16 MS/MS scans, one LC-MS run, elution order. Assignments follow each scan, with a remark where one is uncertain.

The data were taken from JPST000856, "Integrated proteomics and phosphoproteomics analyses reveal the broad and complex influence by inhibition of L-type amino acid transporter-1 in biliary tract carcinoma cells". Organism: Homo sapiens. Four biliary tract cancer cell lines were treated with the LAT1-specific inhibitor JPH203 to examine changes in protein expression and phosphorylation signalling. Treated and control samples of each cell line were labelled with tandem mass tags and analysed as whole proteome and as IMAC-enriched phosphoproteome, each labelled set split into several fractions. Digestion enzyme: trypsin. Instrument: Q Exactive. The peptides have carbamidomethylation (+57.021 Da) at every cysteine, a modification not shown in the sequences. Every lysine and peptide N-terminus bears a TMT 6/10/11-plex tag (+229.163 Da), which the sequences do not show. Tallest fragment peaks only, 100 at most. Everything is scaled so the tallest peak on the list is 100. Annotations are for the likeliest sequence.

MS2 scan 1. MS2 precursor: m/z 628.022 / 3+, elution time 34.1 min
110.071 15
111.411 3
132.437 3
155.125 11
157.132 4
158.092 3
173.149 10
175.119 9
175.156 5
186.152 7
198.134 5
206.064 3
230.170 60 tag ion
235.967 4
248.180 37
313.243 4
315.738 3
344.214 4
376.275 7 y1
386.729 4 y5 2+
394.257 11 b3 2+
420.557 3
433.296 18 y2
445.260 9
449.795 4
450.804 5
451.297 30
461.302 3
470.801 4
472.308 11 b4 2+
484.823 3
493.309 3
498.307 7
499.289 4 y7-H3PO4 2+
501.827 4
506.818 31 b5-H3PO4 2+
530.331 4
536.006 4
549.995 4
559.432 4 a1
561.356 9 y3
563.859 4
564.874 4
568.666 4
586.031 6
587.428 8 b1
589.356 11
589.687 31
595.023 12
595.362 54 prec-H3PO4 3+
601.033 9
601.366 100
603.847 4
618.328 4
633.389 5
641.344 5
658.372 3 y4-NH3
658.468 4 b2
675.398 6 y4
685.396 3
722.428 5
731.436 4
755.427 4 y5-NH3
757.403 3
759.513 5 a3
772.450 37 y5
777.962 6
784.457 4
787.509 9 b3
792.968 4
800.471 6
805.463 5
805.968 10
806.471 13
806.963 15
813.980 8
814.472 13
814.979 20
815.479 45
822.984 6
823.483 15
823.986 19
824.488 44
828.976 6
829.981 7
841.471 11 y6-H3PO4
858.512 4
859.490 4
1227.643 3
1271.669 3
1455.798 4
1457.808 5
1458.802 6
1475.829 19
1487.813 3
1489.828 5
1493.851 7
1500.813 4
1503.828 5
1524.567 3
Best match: KAERS[+79.9663]PNQGK
Chance of being right: 0.99
Calculated mass: 1881.0442 Da

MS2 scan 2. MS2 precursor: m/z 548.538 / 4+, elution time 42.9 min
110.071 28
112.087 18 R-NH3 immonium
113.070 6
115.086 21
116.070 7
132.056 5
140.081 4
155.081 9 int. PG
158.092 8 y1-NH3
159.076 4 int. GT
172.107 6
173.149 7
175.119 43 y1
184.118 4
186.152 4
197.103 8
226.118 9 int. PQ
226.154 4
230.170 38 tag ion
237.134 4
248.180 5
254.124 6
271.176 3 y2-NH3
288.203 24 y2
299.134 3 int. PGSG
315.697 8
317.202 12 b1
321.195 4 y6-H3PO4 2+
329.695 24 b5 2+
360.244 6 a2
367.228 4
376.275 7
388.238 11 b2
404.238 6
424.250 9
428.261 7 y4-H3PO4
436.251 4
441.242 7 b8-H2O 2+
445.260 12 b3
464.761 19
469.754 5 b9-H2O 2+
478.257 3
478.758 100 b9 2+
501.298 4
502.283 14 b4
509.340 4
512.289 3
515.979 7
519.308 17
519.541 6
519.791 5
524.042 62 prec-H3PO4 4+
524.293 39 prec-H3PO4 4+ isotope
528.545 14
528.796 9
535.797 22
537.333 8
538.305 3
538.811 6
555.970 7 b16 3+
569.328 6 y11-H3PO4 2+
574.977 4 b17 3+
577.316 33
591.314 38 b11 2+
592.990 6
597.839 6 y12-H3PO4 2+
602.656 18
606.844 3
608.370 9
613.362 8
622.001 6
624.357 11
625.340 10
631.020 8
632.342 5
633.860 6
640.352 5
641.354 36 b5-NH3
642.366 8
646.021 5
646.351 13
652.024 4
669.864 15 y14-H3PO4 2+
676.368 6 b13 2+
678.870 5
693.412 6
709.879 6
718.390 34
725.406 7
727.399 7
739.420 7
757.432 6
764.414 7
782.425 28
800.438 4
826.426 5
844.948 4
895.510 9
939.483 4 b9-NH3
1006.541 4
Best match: SAGGRPGSGPQLGTGRGT[+79.9663]LR
Chance of being right: 0.60
Not ruled out: SAGGRPGSGPQLGT[+79.9663]GRGTLR (confidence 0.35)

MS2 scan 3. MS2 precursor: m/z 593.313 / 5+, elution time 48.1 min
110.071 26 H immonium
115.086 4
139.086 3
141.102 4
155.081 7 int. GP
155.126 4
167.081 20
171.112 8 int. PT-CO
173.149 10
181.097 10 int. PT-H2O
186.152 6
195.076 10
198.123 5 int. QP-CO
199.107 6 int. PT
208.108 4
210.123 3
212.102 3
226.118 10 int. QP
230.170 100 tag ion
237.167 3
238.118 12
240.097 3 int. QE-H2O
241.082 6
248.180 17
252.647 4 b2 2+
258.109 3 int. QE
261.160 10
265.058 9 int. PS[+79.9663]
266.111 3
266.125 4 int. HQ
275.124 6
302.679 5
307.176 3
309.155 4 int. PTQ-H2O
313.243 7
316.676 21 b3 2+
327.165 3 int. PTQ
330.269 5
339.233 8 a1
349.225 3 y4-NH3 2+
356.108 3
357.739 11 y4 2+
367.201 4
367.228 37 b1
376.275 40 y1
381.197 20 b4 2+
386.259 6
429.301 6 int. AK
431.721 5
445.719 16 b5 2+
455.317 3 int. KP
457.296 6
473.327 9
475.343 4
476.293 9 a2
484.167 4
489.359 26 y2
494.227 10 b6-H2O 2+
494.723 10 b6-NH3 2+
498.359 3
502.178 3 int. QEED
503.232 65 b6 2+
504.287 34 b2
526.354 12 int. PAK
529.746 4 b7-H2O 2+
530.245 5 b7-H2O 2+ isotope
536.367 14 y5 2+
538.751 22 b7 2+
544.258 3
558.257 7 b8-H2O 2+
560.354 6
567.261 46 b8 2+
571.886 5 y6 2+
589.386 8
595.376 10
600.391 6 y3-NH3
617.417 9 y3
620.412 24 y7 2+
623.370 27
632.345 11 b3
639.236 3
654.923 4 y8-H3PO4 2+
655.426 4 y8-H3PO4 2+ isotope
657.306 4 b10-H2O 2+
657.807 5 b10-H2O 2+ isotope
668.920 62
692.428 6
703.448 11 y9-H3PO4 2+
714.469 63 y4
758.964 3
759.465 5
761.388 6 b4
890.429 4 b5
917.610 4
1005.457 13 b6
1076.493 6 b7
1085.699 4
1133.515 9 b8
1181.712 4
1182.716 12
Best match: HHQEEDAGPTQPS[+79.9663]PAKPQLK
Chance of being right: 0.90
Not ruled out: HHQEEDAGPT[+79.9663]QPSPAKPQLK (confidence 0.10)
Calculated mass: 2961.5318 Da

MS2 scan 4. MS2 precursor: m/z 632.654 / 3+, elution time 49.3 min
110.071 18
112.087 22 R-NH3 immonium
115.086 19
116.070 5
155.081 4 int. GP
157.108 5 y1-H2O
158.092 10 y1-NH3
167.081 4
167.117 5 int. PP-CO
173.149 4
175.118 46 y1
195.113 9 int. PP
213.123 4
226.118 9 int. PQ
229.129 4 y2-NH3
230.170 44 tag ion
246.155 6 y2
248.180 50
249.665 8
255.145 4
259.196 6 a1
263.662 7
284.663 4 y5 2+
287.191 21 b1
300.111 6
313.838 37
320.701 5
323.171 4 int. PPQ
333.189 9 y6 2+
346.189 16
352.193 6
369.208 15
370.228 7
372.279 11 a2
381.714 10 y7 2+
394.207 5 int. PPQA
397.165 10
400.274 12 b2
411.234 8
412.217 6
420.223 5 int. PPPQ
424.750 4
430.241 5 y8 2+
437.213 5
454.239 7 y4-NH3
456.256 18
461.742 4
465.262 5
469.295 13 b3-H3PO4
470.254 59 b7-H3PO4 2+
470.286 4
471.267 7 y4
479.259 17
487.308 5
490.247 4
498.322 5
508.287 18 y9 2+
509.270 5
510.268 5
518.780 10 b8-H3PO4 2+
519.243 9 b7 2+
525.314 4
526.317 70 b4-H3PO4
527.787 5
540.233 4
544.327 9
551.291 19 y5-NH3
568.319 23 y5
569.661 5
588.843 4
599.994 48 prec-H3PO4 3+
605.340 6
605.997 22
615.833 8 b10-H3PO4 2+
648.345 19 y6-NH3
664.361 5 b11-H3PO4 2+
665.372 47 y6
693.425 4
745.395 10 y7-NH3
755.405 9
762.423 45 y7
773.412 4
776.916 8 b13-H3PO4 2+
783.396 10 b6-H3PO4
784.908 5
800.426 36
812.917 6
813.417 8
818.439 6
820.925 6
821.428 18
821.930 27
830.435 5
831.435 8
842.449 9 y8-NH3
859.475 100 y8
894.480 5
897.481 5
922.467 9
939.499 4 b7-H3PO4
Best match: GLS[+79.9663]GPCRPPPPPQAR
Chance of being right: 0.99
Calculated mass: 1894.9440 Da

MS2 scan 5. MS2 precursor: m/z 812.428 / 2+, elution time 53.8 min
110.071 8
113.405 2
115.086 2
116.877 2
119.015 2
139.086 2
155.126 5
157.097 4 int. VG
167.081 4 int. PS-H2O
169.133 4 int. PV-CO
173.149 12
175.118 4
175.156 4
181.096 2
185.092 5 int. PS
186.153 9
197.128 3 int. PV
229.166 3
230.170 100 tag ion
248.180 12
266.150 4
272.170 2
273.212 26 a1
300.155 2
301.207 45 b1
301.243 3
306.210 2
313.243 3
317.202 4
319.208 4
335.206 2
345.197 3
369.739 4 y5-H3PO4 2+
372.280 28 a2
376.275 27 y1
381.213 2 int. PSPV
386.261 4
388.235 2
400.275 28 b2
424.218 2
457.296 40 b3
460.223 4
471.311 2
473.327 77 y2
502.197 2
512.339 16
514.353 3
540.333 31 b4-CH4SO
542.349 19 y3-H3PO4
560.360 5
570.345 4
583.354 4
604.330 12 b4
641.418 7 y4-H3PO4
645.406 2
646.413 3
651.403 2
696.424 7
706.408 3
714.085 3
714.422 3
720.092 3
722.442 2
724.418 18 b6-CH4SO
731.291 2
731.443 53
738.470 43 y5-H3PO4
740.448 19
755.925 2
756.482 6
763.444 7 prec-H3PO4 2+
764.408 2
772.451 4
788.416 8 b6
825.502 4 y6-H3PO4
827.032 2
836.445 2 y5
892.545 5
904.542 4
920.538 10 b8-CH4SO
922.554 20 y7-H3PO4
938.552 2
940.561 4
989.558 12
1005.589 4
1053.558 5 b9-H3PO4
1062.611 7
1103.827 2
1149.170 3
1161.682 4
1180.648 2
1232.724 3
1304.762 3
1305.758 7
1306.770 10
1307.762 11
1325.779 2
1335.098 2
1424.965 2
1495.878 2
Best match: AVGM[+15.9949]PSPVS[+79.9663]PK
Chance of being right: 0.90
Calculated mass: 1622.8509 Da

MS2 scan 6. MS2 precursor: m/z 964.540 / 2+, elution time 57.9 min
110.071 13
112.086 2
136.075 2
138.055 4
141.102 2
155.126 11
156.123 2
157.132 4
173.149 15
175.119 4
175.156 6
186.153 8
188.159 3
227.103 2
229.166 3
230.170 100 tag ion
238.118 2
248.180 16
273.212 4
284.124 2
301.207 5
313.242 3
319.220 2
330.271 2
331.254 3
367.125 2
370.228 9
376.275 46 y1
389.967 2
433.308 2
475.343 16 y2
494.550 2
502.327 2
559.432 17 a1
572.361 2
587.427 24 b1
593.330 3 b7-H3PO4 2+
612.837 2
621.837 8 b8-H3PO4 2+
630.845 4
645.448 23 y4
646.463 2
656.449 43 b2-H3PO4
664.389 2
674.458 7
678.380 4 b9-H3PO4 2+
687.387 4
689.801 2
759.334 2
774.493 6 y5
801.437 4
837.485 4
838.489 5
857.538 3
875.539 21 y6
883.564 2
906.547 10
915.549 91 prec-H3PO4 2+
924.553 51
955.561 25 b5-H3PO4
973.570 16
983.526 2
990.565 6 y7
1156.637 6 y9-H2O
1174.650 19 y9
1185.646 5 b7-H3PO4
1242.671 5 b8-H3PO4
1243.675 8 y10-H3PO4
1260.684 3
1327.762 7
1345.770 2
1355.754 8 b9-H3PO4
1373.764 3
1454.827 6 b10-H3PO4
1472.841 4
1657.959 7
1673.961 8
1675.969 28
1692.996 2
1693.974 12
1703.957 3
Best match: KS[+79.9663]PSDTEGLVK
Chance of being right: 0.80
Not ruled out: KSPS[+79.9663]DTEGLVK (confidence 0.20)

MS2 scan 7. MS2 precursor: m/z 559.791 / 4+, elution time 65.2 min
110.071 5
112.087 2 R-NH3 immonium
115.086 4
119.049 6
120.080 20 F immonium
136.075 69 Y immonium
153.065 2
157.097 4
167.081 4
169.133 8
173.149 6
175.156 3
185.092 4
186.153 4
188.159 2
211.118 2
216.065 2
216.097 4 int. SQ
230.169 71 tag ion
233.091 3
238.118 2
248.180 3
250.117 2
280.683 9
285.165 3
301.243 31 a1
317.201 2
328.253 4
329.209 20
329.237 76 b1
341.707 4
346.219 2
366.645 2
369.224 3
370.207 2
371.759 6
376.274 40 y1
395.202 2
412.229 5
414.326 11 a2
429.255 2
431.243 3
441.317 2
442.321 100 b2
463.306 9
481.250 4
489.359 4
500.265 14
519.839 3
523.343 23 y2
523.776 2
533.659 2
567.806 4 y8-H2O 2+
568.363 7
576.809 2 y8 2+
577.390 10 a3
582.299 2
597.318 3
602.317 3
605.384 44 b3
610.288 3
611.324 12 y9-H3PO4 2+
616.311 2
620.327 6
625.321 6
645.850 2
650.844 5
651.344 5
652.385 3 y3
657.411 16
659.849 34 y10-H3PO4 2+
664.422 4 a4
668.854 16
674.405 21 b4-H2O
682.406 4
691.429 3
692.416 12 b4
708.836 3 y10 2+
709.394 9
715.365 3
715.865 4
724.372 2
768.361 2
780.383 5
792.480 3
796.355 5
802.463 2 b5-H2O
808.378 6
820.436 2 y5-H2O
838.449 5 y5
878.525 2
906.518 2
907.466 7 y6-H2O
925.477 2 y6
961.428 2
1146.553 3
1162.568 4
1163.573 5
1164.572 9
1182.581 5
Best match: VIYSQPS[+79.9663]ARSEGEFK
Chance of being right: 0.60
Not ruled out: VIYSQPSARS[+79.9663]EGEFK (confidence 0.40)

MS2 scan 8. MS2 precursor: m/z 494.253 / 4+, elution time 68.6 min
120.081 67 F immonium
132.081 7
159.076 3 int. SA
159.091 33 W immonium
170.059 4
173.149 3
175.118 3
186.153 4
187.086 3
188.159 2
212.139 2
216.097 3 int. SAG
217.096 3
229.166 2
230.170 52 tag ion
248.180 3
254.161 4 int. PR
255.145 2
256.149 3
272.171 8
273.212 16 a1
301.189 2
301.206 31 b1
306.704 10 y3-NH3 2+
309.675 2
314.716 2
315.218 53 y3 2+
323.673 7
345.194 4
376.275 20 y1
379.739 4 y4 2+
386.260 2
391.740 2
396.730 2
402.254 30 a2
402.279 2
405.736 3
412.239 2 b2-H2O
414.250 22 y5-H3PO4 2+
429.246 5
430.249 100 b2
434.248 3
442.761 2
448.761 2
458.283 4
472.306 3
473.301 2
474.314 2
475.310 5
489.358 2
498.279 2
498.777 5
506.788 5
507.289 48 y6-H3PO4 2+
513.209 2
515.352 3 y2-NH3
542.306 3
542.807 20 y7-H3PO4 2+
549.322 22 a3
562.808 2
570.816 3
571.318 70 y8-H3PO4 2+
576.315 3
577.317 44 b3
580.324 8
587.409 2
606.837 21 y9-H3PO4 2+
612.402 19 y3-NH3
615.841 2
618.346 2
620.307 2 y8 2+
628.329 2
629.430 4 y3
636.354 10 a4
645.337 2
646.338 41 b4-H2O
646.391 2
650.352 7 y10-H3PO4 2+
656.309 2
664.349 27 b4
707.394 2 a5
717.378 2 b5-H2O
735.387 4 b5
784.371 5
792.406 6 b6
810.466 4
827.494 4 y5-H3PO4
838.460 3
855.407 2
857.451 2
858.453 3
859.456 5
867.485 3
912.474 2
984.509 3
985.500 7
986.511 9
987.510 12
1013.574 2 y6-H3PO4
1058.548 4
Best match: AEFSAGAWS[+79.9663]EPRK
Chance of being right: 0.99
Calculated mass: 1972.9814 Da

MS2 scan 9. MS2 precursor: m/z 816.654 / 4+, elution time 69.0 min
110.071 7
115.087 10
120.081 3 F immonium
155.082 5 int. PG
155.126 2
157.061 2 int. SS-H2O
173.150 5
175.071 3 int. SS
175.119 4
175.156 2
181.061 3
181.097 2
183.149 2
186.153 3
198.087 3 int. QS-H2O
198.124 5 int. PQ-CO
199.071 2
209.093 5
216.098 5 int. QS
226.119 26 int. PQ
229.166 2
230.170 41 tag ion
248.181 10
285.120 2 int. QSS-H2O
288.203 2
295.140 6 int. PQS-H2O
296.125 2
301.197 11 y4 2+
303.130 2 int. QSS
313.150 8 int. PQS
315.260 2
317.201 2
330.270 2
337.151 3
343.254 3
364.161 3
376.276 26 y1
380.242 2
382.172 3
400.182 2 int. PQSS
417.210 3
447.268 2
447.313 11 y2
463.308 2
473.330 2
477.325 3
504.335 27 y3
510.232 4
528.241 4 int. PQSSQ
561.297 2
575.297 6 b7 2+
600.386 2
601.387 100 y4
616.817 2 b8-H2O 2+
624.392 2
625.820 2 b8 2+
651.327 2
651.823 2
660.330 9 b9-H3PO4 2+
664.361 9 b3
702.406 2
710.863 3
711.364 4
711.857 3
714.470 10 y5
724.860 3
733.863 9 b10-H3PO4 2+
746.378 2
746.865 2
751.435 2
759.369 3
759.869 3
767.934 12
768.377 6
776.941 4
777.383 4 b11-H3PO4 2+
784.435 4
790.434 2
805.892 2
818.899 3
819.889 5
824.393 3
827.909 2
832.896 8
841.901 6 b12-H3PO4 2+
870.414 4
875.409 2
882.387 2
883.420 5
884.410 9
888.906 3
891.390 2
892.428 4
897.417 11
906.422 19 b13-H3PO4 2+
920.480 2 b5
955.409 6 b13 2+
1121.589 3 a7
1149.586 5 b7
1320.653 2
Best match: YRDQQTQTS[+79.9663]FSEEPQSSQLLPGAK
Chance of being right: 0.70
Not ruled out: YRDQQTQT[+79.9663]SFSEEPQSSQLLPGAK (confidence 0.25)

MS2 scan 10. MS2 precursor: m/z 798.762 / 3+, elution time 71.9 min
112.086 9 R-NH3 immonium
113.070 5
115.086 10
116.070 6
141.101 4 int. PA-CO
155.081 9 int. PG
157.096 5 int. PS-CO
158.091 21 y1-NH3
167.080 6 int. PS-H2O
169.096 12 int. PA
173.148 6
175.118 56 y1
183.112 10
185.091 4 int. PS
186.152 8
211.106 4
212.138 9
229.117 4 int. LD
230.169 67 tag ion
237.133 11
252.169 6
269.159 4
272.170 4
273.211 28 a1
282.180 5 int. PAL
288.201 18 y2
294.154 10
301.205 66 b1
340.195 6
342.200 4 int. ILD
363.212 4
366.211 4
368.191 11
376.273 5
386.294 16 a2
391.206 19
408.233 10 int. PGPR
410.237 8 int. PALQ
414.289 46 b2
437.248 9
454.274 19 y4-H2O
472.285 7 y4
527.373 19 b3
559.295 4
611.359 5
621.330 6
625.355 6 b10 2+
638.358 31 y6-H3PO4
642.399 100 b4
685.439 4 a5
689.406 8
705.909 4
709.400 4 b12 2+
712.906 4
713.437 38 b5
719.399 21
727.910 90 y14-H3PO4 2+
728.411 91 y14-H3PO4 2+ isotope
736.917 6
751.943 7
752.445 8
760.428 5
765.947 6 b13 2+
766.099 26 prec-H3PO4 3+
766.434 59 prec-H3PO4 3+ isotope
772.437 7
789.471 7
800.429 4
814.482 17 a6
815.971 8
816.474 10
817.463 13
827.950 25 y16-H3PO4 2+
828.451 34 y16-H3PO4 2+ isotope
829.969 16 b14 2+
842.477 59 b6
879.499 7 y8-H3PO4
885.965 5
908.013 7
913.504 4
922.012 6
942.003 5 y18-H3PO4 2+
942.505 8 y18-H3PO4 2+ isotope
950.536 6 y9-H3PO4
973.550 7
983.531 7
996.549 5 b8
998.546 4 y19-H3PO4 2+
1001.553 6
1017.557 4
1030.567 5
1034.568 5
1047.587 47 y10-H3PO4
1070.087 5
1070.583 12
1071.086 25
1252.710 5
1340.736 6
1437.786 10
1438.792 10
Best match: AILDAEPGPRPALQPS[+79.9663]PSIR
Chance of being right: 0.50
Not ruled out: AILDAEPGPRPALQPSPS[+79.9663]IR (confidence 0.45)

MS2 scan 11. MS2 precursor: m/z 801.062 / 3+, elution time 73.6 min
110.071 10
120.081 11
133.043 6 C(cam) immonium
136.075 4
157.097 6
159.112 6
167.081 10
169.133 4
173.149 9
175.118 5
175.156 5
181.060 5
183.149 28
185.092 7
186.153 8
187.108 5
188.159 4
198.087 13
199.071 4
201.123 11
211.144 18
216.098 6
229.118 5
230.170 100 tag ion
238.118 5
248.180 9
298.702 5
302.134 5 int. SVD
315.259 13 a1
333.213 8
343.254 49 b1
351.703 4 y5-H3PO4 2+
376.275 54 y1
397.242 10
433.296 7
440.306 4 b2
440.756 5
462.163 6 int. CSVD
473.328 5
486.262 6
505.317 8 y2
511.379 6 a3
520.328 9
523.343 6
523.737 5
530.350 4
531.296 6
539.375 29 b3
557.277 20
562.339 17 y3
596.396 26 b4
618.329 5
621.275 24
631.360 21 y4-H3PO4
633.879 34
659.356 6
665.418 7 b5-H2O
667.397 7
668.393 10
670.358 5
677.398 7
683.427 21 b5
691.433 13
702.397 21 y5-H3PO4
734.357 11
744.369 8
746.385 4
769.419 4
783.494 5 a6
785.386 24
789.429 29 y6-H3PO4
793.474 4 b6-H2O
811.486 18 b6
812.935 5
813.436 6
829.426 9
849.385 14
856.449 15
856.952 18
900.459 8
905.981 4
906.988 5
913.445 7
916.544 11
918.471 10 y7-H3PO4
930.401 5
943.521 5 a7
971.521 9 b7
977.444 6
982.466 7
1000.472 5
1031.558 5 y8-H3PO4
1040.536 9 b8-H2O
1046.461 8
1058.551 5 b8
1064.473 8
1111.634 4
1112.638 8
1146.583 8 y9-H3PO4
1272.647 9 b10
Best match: LPVGSQCSVDLESAS[+79.9663]GEK
Chance of being right: 0.98
Calculated mass: 2400.1650 Da

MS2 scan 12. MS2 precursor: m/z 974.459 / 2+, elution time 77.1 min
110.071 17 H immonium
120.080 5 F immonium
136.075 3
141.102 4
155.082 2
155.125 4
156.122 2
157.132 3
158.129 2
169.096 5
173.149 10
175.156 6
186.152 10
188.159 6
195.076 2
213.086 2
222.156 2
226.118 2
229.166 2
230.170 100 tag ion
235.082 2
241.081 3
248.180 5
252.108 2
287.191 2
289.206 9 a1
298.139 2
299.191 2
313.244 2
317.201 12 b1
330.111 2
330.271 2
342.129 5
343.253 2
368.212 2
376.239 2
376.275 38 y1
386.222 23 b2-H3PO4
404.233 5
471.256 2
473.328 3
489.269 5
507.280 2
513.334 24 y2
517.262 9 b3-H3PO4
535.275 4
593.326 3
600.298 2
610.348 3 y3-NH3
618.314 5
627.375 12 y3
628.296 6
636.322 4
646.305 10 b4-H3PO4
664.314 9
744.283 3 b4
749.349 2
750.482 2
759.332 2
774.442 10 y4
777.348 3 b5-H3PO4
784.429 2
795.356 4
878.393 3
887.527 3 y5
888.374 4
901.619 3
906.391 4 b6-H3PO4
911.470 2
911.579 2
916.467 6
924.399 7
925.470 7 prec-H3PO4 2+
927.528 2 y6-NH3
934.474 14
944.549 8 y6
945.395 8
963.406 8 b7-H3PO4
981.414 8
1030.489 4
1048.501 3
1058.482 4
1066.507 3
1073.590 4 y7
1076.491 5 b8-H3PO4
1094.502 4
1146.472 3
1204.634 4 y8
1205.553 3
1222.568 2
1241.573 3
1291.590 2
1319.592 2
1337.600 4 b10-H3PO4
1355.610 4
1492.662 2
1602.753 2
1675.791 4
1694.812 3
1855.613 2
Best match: SS[+79.9663]MEMEGIFNHK
Chance of being right: 0.95
Calculated mass: 1946.9037 Da

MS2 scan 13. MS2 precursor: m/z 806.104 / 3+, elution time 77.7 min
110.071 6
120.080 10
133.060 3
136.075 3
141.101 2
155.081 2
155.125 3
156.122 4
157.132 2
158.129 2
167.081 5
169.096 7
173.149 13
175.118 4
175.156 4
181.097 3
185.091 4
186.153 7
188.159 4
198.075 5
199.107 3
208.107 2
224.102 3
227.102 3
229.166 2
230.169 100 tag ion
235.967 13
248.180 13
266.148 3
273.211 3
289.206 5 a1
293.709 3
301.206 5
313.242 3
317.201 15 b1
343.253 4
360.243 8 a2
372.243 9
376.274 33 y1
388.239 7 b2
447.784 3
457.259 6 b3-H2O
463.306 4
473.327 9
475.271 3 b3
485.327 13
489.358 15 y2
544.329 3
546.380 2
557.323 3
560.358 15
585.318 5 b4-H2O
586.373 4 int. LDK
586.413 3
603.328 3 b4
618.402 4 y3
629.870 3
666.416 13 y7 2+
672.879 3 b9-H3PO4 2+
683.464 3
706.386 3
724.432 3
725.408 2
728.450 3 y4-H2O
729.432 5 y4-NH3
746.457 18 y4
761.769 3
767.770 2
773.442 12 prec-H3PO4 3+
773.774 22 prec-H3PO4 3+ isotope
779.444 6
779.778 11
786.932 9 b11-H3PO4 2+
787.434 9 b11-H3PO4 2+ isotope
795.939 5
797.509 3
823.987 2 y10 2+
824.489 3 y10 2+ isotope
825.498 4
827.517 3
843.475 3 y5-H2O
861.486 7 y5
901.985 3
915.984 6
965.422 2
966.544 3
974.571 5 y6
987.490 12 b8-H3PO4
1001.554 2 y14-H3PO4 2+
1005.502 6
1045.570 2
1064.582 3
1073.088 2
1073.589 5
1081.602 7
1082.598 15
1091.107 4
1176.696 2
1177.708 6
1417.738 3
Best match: SASQS[+79.9663]SLDKLDQELK
Chance of being right: 0.85
Not ruled out: SASQSS[+79.9663]LDKLDQELK (confidence 0.10)
Calculated mass: 2415.2867 Da

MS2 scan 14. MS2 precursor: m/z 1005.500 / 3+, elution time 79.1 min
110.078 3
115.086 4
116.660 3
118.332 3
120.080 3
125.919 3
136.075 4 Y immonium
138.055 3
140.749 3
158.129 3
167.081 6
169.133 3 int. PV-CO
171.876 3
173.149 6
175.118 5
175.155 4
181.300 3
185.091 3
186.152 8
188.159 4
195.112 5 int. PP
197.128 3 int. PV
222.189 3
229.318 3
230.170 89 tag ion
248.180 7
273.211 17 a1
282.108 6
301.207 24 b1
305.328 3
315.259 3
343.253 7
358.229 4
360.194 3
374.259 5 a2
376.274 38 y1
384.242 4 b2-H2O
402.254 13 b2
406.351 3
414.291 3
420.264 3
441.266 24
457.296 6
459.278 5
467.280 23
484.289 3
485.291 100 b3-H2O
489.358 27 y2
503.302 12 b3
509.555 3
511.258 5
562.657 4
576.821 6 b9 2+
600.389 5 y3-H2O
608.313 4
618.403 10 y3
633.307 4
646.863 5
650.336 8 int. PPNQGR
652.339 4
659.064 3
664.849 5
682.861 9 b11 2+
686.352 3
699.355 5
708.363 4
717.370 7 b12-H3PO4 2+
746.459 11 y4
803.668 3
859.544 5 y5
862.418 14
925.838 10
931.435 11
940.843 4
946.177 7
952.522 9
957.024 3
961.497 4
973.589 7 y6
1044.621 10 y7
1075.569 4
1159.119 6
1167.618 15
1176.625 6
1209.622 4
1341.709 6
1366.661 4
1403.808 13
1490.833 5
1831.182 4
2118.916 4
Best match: ATTPPNQGRPDS[+79.9663]PVY[+79.9663]ANLQELK
Chance of being right: 0.98
Calculated mass: 3013.4717 Da

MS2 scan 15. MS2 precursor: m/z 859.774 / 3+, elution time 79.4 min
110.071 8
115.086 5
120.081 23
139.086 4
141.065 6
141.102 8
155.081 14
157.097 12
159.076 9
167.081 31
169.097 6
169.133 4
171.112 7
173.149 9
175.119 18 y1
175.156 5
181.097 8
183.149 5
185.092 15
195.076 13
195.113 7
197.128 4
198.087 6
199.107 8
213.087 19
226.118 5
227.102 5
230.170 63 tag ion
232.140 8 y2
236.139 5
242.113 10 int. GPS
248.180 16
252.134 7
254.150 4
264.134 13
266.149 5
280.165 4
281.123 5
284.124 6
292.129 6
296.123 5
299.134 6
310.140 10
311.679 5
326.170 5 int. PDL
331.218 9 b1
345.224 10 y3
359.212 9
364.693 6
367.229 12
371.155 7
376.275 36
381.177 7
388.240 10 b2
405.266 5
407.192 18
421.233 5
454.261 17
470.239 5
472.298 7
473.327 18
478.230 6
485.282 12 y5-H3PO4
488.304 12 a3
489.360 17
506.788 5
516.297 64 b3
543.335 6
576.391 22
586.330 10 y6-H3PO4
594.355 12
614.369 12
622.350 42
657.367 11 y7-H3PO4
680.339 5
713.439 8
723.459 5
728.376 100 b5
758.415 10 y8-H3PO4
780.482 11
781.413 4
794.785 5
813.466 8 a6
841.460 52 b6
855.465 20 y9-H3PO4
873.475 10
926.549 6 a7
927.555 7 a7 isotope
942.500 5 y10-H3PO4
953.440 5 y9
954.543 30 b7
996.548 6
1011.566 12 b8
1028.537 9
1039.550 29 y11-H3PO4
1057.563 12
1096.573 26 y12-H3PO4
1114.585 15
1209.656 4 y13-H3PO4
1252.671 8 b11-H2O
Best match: TGQPDLLGTGTLGPSPTATGT[+79.9663]LGR
Chance of being right: 0.90
Not ruled out: TGQPDLLGTGTLGPSPTAT[+79.9663]GTLGR (confidence 0.05)
Calculated mass: 2576.3050 Da

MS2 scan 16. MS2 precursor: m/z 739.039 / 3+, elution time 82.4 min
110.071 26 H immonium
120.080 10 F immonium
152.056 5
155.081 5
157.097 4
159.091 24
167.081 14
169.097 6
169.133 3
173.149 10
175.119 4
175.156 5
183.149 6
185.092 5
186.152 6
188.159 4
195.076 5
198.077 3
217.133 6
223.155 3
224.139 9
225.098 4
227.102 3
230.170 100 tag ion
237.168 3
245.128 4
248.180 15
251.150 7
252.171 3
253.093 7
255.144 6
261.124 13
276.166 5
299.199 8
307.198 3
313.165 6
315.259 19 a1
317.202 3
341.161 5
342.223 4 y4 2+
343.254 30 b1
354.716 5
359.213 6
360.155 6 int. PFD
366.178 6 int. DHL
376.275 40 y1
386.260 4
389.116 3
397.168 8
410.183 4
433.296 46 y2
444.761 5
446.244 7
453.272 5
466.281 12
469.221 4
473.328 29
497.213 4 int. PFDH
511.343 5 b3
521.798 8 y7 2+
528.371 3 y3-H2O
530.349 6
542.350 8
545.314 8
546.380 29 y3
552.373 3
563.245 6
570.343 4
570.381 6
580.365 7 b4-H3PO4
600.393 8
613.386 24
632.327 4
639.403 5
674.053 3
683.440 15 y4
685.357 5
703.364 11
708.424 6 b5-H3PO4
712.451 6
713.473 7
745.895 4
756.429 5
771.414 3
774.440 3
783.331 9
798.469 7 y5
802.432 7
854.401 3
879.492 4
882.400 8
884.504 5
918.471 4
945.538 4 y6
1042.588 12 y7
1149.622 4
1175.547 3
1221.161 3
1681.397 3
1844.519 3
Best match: IPAS[+79.9663]QTS[+79.9663]VPFDHLGK
Chance of being right: 0.50
Not ruled out: IPAS[+79.9663]QT[+79.9663]SVPFDHLGK (confidence 0.45)